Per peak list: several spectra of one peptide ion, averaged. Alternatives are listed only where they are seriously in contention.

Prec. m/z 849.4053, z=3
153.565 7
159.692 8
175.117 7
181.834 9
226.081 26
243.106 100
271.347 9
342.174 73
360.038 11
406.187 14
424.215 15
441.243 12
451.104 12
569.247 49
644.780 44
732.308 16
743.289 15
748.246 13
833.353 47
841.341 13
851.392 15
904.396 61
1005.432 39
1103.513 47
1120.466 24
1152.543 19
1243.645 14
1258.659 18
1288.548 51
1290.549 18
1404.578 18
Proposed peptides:
#1 NQVVLK[Oxidation]VTNMDPADTATYYC[Carbamidomethyl]AR, 0.99
Modifications: oxidation on K6 and carbamidomethylation on C20
Formula: C108H172N30O37S2
Calculated mass: 2545.1941 Da
Intensity explained: 72%
Residues whose order the peaks leave open: N1-Q2, L5-D11, P12-A13, C20-A21
Explained peaks: 175.117 (y(1)); 226.081 (b(2)-NH3); 243.106 (b(2)); 342.174 (b(3)); 406.187 (y(3)); 424.215 (b(4)-NH3); 441.243 (b(4)); 569.247 (y(4)); 644.780 (y(11)++); 732.308 (y(5)); 833.353 (y(6)); 904.396 (y(7)); 1005.432 (y(8)); 1120.466 (y(9)); 1152.543 (y(20)++); 1288.548 (y(11))

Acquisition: The peptide ions were fragmented by HCD.